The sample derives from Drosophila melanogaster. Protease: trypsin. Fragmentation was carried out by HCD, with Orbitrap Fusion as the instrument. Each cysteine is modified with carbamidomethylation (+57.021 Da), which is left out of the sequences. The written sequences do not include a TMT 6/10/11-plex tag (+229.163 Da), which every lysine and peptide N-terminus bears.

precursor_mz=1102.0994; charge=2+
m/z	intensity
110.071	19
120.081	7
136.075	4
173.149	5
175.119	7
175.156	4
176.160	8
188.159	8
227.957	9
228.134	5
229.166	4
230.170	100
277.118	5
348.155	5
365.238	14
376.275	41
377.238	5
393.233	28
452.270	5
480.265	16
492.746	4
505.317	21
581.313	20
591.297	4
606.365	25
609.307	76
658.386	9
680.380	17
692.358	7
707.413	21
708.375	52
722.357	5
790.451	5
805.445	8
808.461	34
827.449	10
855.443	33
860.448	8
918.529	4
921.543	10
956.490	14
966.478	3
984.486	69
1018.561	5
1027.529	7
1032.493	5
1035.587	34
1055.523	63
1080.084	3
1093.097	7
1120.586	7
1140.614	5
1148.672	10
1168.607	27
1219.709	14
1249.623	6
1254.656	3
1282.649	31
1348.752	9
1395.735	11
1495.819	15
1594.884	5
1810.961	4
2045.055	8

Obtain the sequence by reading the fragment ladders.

The neutral mass is 2202.184 Da for the 2+ precursor at m/z 1102.0994.

y series from the C-terminal end, starting value H2O + H+ (19.018):
y1 376.275: +357.257 = K(+229.16)
y2 505.317: +129.042 = E
y3 606.365: +101.048 = T
y4 707.413: +101.048 = T
y5 808.461: +101.048 = T
y6 921.543: +113.082 = L/I
y7 1035.587: +114.044 = N
y8 1148.672: +113.085 = L/I
y9 1219.709: +71.037 = A
y10 1348.752: +129.043 = E
y11 1495.819: +147.067 = F
y12 1594.884: +99.065 = V
y14 1810.961: +216.077 = possibly D + T, or E + S
The gap from the last y ion to the whole peptide (MH+) is 392.23, which corresponds to Y with the terminal +229.16

b series (read from the N-terminus; start 1.007, a proton):
b1 393.233: +392.226 = Y with the terminal +229.16
b2 480.265: +87.032 = S
b3 609.307: +129.042 = E
b4 708.375: +99.068 = V
b5 855.443: +147.068 = F
b6 984.486: +129.043 = E
b7 1055.523: +71.037 = A
b8 1168.607: +113.084 = L/I
b9 1282.649: +114.042 = N
b10 1395.735: +113.086 = L/I

So the match is YSEVFEAINITTTEK, and its mass works out to 2202.183 Da. The ladders do not distinguish L from I.

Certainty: 99%
Peaks accounted for: 120.081 imm F, 136.075 imm Y, 228.134 int(IN), 230.170 intact tag, 277.118 int(FE), 348.155 int(FEA), 365.238 a1, 376.275 y1, 393.233 b1, 452.270 a2, 480.265 b2, 505.317 y2, 581.313 a3, 591.297 b3-H2O, 606.365 y3, 609.307 b3, 680.380 a4, 707.413 y4, 708.375 b4, 790.451 y5-H2O, 808.461 y5, 827.449 a5, 855.443 b5, 921.543 y6, 956.490 a6, 966.478 b6-H2O, 984.486 b6, 1018.561 y7-NH3, 1027.529 a7, 1035.587 y7, 1055.523 b7, 1093.097 precursor-H2O++, 1140.614 a8, 1148.672 y8, 1168.607 b8, 1219.709 y9, 1254.656 a9, 1282.649 b9, 1348.752 y10, 1395.735 b10, 1495.819 y11, 1594.884 y12, 1810.961 y14